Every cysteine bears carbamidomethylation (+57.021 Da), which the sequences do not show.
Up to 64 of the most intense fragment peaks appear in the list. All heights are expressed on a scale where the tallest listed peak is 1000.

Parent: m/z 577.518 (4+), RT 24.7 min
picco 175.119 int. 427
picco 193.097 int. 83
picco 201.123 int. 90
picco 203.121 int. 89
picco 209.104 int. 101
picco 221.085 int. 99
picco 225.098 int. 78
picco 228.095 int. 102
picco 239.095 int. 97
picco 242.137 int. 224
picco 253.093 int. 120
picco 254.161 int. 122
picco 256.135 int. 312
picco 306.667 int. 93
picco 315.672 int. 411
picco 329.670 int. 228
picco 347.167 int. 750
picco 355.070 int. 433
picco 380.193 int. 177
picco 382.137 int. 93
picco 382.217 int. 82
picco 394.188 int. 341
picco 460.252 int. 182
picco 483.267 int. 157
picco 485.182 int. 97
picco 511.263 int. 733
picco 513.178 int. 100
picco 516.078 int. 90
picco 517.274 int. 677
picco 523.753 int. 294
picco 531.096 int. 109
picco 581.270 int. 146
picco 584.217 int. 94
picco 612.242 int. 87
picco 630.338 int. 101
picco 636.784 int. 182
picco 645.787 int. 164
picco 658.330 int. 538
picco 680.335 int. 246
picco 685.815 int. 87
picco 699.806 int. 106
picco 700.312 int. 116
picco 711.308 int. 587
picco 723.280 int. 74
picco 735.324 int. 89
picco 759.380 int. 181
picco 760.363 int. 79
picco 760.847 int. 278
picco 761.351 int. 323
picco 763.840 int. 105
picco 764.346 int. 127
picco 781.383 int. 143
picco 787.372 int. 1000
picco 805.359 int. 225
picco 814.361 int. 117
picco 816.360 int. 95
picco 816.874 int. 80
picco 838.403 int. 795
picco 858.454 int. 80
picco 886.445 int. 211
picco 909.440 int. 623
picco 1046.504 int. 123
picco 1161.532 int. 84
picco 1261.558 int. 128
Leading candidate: PRQEFEVMEDHAGTYGLGDR, 99%
Molecular formula: C98H147N29O34S | Explained intensity: 81% | Bond coverage: 17 of 19 | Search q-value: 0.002 | From protein: Microtubule-associated protein tau (MAPT, P10636) | Protein's organism: Homo sapiens | Measured neutral mass: 2306.043 Da
Interpreted peaks: 175.119: y1; 209.104: int. HA; 225.098: int. DH-CO; 253.093: int. DH; 254.161: b2; 256.135: b4^2; 329.670: b5^2; 347.167: y3; 382.137: int. EDH; 382.217: b3; 394.188: b6^2; 460.252: y4; 483.267: a4; 511.263: b4; 513.178: int. MEDH; 517.274: y5; 523.753: y10^2; 581.270: y11^2; 630.338: a5; 636.784: y12-H2O^2; 645.787: y12^2; 658.330: b5; 680.335: y6; 699.806: b11^2; 700.312: b11^2 M+1; 711.308: y13^2; 735.324: b12^2; 759.380: a6; 760.847: y14^2; 761.351: y14^2 M+1; 763.840: b13^2; 764.346: y7-NH3; 781.383: y7; 787.372: b6; 805.359: b14-H2O^2; 814.361: b14^2; 816.360: y15-H2O^2; 838.403: y8; 886.445: b7; 909.440: y9; 1046.504: y10; 1161.532: y11; 1261.558: b10

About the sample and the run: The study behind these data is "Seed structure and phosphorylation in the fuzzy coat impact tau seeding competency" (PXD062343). In terms of species, the sample is from Homo sapiens. The study asks how tau filament core structure and phosphorylation of the disordered fuzzy coat affect tau seeding in primary neurons and mice. For the proteomics part, tau was phosphorylated in vitro with single kinases (CK1 delta, GSK3 beta, SAPK4) or a combination of all three. Excised gel bands were analysed by LC-MS/MS to map phosphorylation sites against untreated tau, with one run per treatment. Conditions of this sample: treatment: GSK3 beta + SAPK4 (MAPK13) + CK1 delta kinases. Digestion of the proteins employed trypsin. MS/MS on Orbitrap Exploris 480, fragmentation by HCD.